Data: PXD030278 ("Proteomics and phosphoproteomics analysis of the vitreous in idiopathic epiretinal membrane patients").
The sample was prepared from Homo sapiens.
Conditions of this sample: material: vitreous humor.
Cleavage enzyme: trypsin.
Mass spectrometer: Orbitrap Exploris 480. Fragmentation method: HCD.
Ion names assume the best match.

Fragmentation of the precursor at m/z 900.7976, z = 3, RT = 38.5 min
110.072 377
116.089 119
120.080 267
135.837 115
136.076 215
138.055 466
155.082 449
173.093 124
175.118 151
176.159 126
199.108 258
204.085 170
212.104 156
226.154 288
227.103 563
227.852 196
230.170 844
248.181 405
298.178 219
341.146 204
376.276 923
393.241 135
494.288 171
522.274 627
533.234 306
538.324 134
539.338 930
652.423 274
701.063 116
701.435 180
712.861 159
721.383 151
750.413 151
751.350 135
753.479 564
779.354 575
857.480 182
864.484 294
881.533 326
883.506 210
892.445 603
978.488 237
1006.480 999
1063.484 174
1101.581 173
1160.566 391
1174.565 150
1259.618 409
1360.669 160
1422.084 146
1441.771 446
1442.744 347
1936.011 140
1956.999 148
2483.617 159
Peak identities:
ion	m/z
y1	376.276
y2	539.338
y3	652.423
y4	753.479
y5	881.533
y10	1441.771
y10++	721.383
b1	393.241
b2	522.274
b4	779.354
b5	892.445
b6	1006.480
b8	1160.566
b9	1259.618
y10-NH3++	712.861
a2	494.288
a6	978.488
int(PG)	155.082
int(EP-CO)	199.108
int(NP)	212.104
int(EP)	227.103
int(PEN)	341.146
Y immonium	136.076
tag ion	230.170
Top candidate: [TMT6plex]-YEPC[Carbamidomethyl]LNPGVPENGYQTLYK[TMT6plex] (confidence 0.99)
Elemental formula: C117[13C]8H188N26[15N]2O36S
Calculated monoisotopic mass: 2699.3671 Da
Precursor error: +1.4 ppm
Intensity explained: 63%
Bonds covered: 12 of 18
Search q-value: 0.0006
Source protein: Seizure 6-like protein 2 (SEZ6L2, Q6UXD5)
Protein positions: 768-786
Observed mass: 2699.371 Da
Order not fixed by the main ion series: P3-C4, P7-G8, P10-Y14